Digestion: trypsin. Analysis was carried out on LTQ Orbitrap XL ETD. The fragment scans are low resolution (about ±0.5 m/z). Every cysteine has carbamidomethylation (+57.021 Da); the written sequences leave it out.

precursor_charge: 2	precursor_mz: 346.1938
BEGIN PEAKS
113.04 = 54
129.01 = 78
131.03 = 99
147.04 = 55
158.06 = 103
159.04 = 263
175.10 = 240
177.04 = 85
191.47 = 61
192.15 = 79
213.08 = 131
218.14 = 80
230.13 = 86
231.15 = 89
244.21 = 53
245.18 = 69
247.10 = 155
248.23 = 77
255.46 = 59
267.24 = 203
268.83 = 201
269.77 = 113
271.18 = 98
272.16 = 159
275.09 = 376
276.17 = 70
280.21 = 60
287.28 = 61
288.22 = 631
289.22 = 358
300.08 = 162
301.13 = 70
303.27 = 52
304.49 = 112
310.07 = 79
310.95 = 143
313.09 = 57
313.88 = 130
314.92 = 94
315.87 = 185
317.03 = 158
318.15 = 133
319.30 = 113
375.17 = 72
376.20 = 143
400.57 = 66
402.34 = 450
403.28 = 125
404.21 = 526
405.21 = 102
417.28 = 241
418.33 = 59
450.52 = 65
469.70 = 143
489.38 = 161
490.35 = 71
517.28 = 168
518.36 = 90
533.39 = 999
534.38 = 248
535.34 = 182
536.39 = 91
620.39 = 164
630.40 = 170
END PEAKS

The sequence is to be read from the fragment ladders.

In neutral form, the 2+ precursor at m/z 346.1938 has a mass of 690.373 Da.

y-ion ladder, read starting at the C-terminus, from H2O plus a proton (19.018):
y1 147.04: +128.02 = K/Q
y2 218.14: +71.10 = A
y4 402.34: +184.20 = tentatively A + L/I, or P + S, order unknown
y5 533.39: +131.05 = M
y6 620.39: +87.00 = S
From the final y ion to the whole peptide (MH+): 70.99 = A

Together the steps give ASM(184.20 Da)A(K/Q), with each open stretch written as its mass.

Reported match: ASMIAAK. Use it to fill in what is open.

Gap 184.20 -> IA (184.121)
Total: 690.373 Da calculated, 690.373 Da from the precursor.

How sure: 99%
Annotation:
147.04,y1+
218.14,y2+
402.34,y4+
533.39,y5+
267.24,y5++
620.39,y6+
310.95,y6++
159.04,b2+
271.18,y3-H2O+
131.03,a2+
272.16,b3-H2O+ or y3-NH3+
534.38,y5+ isotope